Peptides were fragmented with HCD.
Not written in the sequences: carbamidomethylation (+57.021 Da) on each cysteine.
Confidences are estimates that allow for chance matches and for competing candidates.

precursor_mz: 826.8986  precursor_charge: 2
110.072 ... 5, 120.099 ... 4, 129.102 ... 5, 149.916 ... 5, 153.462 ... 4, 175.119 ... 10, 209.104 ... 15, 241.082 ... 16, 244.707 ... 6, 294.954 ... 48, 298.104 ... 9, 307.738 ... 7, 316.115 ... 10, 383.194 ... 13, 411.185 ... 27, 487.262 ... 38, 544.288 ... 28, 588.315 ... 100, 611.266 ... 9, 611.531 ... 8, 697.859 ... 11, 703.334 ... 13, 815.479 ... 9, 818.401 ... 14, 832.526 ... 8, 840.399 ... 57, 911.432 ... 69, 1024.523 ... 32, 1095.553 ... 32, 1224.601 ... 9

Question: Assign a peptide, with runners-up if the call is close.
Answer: EEGLEALAHDTPSQR
Confidence in the match: 99%
Other possibilities: none found

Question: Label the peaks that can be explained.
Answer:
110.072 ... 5 [imm H], 120.099 ... 4 [n/a], 129.102 ... 5 [n/a], 149.916 ... 5 [n/a], 153.462 ... 4 [n/a], 175.119 ... 10 [y1], 209.104 ... 15 [int. AH], 241.082 ... 16 [b2-H2O], 244.707 ... 6 [n/a], 294.954 ... 48 [n/a], 298.104 ... 9 [b3-H2O], 307.738 ... 7 [n/a], 316.115 ... 10 [b3], 383.194 ... 13 [n/a], 411.185 ... 27 [b4-H2O], 487.262 ... 38 [y4], 544.288 ... 28 [n/a], 588.315 ... 100 [y5], 611.266 ... 9 [b6-H2O], 611.531 ... 8 [n/a], 697.859 ... 11 [y13²⁺], 703.334 ... 13 [y6], 815.479 ... 9 [n/a], 818.401 ... 14 [n/a], 832.526 ... 8 [n/a], 840.399 ... 57 [y7], 911.432 ... 69 [y8], 1024.523 ... 32 [y9], 1095.553 ... 32 [y10], 1224.601 ... 9 [y11]

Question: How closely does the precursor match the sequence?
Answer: Computed m/z 826.8974, giving +1.5 ppm error.

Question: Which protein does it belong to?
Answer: Electroneutral sodium bicarbonate exchanger 1 (SLC4A8, Q2Y0W8), residues 84 to 98.

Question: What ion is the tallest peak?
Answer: That's y5 at m/z 588.315, in other words the last 5 residues (TPSQR), charge 1+.

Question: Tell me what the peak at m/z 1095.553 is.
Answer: The ion observed at m/z 1095.553 is y10. It represents the last 10 residues (ALAHDTPSQR), charge 1+.